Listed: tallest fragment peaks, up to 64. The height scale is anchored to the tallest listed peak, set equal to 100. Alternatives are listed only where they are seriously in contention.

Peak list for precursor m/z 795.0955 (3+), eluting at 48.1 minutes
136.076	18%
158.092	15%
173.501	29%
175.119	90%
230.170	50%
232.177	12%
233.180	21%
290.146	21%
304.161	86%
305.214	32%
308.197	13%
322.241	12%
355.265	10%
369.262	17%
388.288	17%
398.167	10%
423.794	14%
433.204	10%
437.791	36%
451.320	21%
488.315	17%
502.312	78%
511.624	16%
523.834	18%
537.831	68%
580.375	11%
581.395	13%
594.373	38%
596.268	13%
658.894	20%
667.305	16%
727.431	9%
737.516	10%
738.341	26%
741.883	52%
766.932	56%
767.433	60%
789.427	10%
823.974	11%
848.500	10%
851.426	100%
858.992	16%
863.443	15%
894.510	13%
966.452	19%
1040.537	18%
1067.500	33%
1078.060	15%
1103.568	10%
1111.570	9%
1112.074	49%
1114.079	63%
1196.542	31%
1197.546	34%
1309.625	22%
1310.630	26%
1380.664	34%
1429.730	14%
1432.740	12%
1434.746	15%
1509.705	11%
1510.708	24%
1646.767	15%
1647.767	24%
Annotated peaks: 175.119 y1 | 304.161 y2 | 433.204 y3 | 596.268 y4 | 667.305 y5 | 738.341 y6 | 851.426 y7 | 966.452 y8 | 1067.500 y9 | 1196.542 y10 | 1309.625 y11 | 1380.664 y12 | 1509.705 y13 | 1646.767 y14 | 737.516 b1 | 369.262 b1²⁺ | 437.791 b2²⁺ | 502.312 b3²⁺ | 537.831 b4²⁺ | 594.373 b5²⁺ | 658.894 b6²⁺ | 766.932 b8²⁺ | 858.992 b10²⁺ | 894.510 b11²⁺ | 158.092 y1-NH3 | 789.427 prec-NH3³⁺ | 136.076 immonium Y | 305.214 whole tag | 767.433 b8²⁺ isotope | 1197.546 y10 isotope | 1310.630 y11 isotope | 1647.767 y14 isotope
Proposed sequence: (+304.21)-K(+304.21)HEAIETDIAAYEER [secure]
Modifications: a TMTpro tag on the N-terminus and a TMTpro tag on K1
Chemical formula: C92[13C]14H169N23[15N]4O34
Error: -1.2 ppm
Intensity explained: 63%
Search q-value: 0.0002
Source protein: Spectrin beta chain (Sptbn1, A6JQC5)
Observed mass: 2382.265 Da

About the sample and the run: Source organism: Rattus norvegicus. The sample: material: whole brain. Proteolysis was carried out with trypsin. Measured on Orbitrap Fusion (HCD).